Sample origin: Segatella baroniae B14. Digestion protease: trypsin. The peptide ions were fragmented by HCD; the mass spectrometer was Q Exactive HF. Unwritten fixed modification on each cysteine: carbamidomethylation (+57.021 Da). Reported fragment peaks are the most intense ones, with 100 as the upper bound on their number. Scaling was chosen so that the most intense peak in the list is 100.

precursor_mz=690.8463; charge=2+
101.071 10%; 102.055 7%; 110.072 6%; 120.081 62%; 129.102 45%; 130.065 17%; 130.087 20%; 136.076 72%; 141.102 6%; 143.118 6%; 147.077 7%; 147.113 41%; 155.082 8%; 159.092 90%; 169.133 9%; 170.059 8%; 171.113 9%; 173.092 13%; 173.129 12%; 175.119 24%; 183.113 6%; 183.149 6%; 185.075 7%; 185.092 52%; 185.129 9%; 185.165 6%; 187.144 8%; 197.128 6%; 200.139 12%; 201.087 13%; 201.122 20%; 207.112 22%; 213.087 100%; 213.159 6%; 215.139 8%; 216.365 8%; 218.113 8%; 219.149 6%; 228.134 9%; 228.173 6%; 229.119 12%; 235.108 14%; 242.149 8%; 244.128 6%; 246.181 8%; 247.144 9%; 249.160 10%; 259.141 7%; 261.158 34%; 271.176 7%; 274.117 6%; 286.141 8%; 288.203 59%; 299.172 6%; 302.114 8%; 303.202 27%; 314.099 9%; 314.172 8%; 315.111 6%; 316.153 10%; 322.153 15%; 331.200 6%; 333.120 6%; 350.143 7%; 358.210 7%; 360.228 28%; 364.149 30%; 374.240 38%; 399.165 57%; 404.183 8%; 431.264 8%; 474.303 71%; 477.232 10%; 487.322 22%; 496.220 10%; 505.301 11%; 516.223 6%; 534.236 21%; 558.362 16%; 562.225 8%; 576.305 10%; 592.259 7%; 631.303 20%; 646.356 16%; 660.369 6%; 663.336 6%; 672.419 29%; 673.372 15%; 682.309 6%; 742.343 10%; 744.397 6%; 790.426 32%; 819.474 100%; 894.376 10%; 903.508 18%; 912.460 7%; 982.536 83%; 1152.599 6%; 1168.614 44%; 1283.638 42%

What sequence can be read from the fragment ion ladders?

The precursor's neutral mass is 1379.678 Da, given m/z 690.8463 and charge 2+.

For the y series, read from the C-terminus and start from water plus a proton (19.018):
y1 147.113: +128.095 = K
y2 246.181: +99.068 = V
y3 303.202: +57.021 = G
y4 374.240: +71.038 = A
y5 487.322: +113.082 = L/I
y6 558.362: +71.040 = A
y8 819.474: +261.112 = tentatively F + N, order unknown
y9 982.536: +163.062 = Y
y10 1168.614: +186.078 = W
y11 1283.638: +115.024 = D
MH+ exceeds the last y ion by 97.05, corresponding to P

b series, reading in from the N-terminus, initial value a proton (1.007):
b2 213.087: +212.080 = tentatively D + P, order unknown
b3 399.165: +186.078 = W
b4 562.225: +163.060 = Y
b 894.376: +332.151 = a gap (residues unknown)

That gives PDWY[gap 261.112]ALAGVK; these steps do not settle the rest. Read L as L or I.

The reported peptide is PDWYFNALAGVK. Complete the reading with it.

261.112: FN, 261.111 by calculation
Whole peptide: calculated 1379.687 Da, measured 1379.678.

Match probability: 99%
Assignments:
b2 213.087
y8 819.474
imm W 159.092
y9 982.536
imm Y 136.076
imm F 120.081
b3 399.165
a2 185.092
y1-H2O 129.102
y10 1168.614
y11 1283.638
y1 147.113
y4 374.240
y3 303.202
y5 487.322
a4 534.236
y1-NH3 130.087
y6 558.362
internal-YFNA 496.220
b7 894.376
internal-AGV 228.134
internal-AL 185.129
b4 562.225
internal-LAG 242.149
y2 246.181
internal-DW 302.114
internal-NAL 299.172
internal-DW-CO 274.117